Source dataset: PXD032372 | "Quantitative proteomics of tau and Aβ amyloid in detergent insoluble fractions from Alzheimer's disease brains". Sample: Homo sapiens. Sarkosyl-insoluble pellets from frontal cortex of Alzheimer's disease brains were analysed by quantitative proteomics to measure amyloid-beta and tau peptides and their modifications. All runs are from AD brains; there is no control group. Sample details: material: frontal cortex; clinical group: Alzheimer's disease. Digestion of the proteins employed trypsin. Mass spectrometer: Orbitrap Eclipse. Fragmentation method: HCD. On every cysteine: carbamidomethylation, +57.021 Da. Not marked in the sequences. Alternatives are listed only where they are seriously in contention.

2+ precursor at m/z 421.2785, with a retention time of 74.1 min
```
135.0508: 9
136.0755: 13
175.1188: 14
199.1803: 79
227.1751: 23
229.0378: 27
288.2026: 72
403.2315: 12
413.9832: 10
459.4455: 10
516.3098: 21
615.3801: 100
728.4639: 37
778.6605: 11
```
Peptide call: IIVLDLR (70%) / ILVLDLR (30%)
Precursor neutral mass: 840.542 Da
Explained peaks, taking the likeliest candidate: y1 = 175.1188, a2 = 199.1803, b2 = 227.1751, y2 = 288.2026, y3 = 403.2315, y4 = 516.3098, y5 = 615.3801, y6 = 728.4639